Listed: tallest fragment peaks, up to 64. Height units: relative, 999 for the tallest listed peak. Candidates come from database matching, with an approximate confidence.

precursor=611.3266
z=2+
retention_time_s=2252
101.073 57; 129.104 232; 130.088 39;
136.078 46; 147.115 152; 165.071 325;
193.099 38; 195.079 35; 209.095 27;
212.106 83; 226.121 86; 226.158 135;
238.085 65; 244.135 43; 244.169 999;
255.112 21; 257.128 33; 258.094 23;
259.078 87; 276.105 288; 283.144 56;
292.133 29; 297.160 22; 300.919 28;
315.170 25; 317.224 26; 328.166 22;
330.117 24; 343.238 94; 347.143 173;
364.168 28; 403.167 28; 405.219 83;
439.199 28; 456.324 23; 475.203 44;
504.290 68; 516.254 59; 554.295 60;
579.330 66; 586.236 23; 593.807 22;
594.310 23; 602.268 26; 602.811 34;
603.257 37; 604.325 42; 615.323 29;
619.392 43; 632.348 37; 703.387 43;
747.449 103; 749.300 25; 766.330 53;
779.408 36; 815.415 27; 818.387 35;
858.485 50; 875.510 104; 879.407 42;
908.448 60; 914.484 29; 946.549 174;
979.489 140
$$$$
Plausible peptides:
  M(+15.99)QAQGAYLVPK 99%
Modifications: oxidation on M1
Molecular formula: C54H88N14O16S
Theoretical neutral mass: 1220.6223 Da
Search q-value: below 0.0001
Protein: Aldehyde-alcohol dehydrogenase (adhE, A0ABS7V234)
Protein's organism: Leuconostoc gelidum
Measured neutral mass: 1220.639 Da
Identified fragments:
- 101.073: imm Q
- 129.104: y1-H2O
- 130.088: y1-NH3
- 136.078: imm Y
- 147.115: y1
- 212.106: b2-CH4SO
- 226.158: y2-H2O
- 244.169: y2
- 257.128: int(AQG)
- 258.094: b2-H2O
- 259.078: b2-NH3
- 276.105: b2
- 283.144: b3-CH4SO
- 292.133: int(GAY)
- 328.166: int(QAQ)
- 330.117: b3-NH3
- 343.238: y3
- 347.143: b3
- 405.219: int(GAYL)
- 456.324: y4
- 475.203: b4
- 579.330: precursor-CH4SO 2+
- 586.236: b6-NH3
- 602.811: precursor-NH3 2+
- 603.257: b6
- 619.392: y5
- 747.449: y7
- 749.300: b7-NH3
- 766.330: b7
- 815.415: b8-CH4SO
- 858.485: y8-NH3
- 875.510: y8
- 879.407: b8
- 914.484: b9-CH4SO
- 946.549: y9
Another precursor seems to contribute: DKAEDAFEAVK, 2+, precursor 611.81. Ions: b3 315.170, y3 317.224, y7 779.408, y8 908.448, y9 979.489

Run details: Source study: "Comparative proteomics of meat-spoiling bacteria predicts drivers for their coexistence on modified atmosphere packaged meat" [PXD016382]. The sample: material: bacterial cells; medium: meat simulation medium; time: exponential growth phase. Enzymatic digestion was performed using trypsin. These are HCD spectra acquired on Q Exactive HF-X.